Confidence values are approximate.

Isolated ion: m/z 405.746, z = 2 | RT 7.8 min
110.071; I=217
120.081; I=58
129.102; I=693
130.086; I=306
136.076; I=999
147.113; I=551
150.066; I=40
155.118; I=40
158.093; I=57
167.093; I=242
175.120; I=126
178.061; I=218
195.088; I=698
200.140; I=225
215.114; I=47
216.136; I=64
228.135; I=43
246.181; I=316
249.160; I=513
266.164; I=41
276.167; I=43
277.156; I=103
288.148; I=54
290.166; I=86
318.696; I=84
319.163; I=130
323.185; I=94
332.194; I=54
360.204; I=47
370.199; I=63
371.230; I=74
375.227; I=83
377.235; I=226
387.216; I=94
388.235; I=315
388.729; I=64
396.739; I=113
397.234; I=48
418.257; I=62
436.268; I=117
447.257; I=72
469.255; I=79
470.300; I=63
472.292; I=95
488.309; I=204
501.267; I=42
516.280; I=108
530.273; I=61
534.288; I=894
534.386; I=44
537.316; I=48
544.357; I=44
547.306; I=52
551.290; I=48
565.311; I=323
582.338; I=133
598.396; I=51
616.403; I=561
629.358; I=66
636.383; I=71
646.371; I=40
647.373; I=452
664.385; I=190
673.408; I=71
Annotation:
y_1 +K 147.113
y_2 +V 246.181
y_3 +E 375.227
y_4 +I 488.309
y_5 +K 616.403
y_6²⁺ +H 377.235
b_2 +GH 195.088
b_3 +K 323.185
b_4 +I 436.268
b_5 +E 565.311
b_6 +V 664.385
y_1-H2O 129.102
y_1-NH3 130.086
y_4-H2O 470.300
y_5-H2O 598.396
b_4-H2O 418.257
b_6-H2O 646.371
a_2 167.093
a_5 537.316
a_6 636.383
precursor-H2O²⁺ 396.739
precursor-NH3²⁺ 397.234
internal HK 266.164
internal KIE 371.230
immonium H 110.071
Best candidate: GHKIEVK
Reliability: very high, 99%
Monoisotopic mass: 809.4759 Da; Cleavages seen: 6 of 6; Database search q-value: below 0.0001; Protein: Phenylalanine--tRNA ligase beta subunit (pheT, F0R9Z1); Taxon: Cellulophaga lytica

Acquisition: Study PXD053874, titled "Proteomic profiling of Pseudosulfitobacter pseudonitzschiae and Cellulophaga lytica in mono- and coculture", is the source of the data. Organisms in this study: Cellulophaga lytica and Pseudosulfitobacter pseudonitzschiae. Sample details: material: cells from agar colonies; medium: RMAR agar (1.2% agar). The proteins had been digested by trypsin. Setup: Orbitrap Exploris 480, HCD.